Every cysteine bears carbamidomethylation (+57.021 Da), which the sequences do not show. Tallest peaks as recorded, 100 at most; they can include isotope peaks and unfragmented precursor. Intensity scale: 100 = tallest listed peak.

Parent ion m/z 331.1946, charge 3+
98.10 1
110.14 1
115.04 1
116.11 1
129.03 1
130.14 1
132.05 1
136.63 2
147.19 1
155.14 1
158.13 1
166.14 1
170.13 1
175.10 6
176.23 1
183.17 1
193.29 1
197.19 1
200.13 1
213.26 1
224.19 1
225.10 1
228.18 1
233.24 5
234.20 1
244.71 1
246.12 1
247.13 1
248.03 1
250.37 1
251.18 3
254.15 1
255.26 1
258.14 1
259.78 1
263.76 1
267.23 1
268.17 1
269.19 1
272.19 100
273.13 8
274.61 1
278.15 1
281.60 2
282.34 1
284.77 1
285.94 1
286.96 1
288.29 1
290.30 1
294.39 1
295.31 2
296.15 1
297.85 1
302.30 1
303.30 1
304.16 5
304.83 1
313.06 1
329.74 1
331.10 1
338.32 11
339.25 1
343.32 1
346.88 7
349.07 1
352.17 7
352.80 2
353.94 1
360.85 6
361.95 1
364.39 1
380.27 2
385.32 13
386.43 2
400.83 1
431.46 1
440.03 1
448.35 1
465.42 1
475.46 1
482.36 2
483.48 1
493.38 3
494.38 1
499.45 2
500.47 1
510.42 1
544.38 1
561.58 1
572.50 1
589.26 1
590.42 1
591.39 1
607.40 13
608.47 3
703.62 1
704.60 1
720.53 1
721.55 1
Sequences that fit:
1. IHELNLPR (secure, 99%)
Formula: C44H74N14O12 | Calculated monoisotopic mass: 990.5611 Da | Error: +0.9 ppm | Explained intensity: 66% | Source protein: Serpin domain-containing protein (JEQ12_008023, A0A835ZX46) | Protein positions: 290-297 | Species: Ovis aries | Residues whose order the peaks leave open: I1-H2
Fragment matches: 175.10 is y1 | 233.24 is b2-H2O | 251.18 is b2 | 272.19 is y2 | 304.16 is b5++ | 360.85 is b6++ | 380.27 is b3 | 385.32 is y3 | 386.43 is y3 M+1 | 493.38 is b4 | 494.38 is b4 M+1 | 607.40 is b5 | 608.47 is b5 M+1

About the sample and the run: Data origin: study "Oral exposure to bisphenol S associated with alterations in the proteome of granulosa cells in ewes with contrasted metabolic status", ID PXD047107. Sample: Ovis aries. Sample details: strain: Ile-de-France; material: granulosa cells from preovulatory follicles; fraction: gel band 2. The digesting enzyme was trypsin. The mass spectrometer used for acquisition was LTQ Orbitrap Velos. Expect fragment mass errors of up to 0.5 m/z.